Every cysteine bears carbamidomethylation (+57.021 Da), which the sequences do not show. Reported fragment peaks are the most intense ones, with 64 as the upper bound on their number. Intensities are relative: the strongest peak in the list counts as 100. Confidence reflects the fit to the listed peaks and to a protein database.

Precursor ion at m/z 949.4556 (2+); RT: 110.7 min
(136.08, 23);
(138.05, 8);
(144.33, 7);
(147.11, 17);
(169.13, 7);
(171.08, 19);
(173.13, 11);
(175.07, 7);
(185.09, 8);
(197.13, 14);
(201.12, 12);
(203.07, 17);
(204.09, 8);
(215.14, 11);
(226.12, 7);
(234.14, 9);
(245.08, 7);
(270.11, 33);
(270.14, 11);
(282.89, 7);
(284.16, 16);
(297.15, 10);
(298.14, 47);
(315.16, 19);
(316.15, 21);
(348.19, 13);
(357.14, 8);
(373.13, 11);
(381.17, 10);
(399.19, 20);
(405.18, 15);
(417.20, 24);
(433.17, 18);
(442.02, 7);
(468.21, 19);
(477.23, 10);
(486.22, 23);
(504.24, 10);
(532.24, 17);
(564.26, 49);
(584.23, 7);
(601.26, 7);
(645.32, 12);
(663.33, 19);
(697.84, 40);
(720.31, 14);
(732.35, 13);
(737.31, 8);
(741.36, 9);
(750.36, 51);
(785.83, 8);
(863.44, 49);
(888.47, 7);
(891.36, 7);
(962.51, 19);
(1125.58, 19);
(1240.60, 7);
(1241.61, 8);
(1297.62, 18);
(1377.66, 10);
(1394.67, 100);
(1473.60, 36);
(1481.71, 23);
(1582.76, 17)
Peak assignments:
1394.67	y13
750.36	y7
564.26	y5
863.44	y8
298.14	b3-H2O
697.84	y13++
270.11	PGD internal
417.20	b4
1481.71	y14
486.22	b5-H2O
136.08	Y immonium
316.15	b3
399.19	b4-H2O
1125.58	y10
663.33	y6
962.51	y9
433.17	PGDY internal
1297.62	y12
532.24	PGDYV internal
203.07	b2
1582.76	y15
147.11	y1
197.13	IT-H2O internal
732.35	y7-H2O
348.19	y3
645.32	y6-H2O
201.12	SI internal
173.13	SI-CO internal
215.14	IT internal
477.23	y4
741.36	y14++
234.14	y2
357.14	SPGD internal
1241.61	y11 13C
185.09	SP internal
1240.60	y11
175.07	a2
Proposed peptides:
1. DSITSPGDYVLSVSENSK - 0.99
Mods: none | Elemental formula: C80H128N20O33 | Precursor error: +0.7 ppm | Protein match: Adapter molecule crk (CRK, A0A671VWD4) | Position in protein: 39-56 | Taxon: Sparus aurata | Neutral mass: 1896.897 Da | Order not fixed by the main ion series: D1-S2

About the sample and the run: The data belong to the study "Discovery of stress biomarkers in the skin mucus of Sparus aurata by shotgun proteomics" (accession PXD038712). The sample analysed here came from Sparus aurata. Experimental condition: material: skin mucus; treatment: hypoxia. Enzyme: trypsin. The spectra were recorded on Q Exactive.